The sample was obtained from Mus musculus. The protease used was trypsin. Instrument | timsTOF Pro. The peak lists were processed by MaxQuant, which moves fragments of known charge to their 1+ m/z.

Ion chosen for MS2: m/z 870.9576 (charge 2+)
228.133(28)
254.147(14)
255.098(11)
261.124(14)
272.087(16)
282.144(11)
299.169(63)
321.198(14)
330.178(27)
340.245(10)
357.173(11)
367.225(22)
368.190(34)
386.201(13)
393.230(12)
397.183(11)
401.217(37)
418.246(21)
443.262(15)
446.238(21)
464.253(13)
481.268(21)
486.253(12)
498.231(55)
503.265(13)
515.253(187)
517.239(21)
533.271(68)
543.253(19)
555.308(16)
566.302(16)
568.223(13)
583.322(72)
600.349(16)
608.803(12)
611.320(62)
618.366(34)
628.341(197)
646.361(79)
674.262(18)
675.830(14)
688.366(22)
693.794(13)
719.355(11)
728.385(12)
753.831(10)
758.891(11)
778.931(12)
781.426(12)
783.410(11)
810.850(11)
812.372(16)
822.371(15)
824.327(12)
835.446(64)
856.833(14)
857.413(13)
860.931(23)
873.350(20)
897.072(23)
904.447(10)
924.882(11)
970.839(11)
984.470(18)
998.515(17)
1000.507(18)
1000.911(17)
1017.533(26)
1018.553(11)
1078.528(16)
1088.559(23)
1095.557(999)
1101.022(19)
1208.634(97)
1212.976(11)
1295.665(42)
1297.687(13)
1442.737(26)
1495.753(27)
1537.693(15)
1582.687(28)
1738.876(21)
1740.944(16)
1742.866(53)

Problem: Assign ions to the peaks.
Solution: 688.366 y6; 835.446 y7; 998.515 y8; 1095.557 y9; 1208.634 y10; 1295.665 y11; 1442.737 y12; 299.169 b3; 446.238 b4; 533.271 b5; 646.361 b6; 1078.528 y9-NH3; 282.144 b3-NH3; 515.253 b5-H2O; 628.341 b6-H2O; 418.246 a4; 228.133 int. NI; 261.124 int. PY; 386.201 int. QTGV

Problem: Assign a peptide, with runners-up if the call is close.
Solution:
1. ANIFSIPYFQQTGVR: 0.99

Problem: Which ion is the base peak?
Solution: That's y9 at m/z 1095.557, in other words the last 9 residues (PYFQQTGVR), charge 1+.

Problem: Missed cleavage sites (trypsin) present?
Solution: No, none.

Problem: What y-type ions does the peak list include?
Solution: y6, y7, y8, y9, y10, y11 and y12.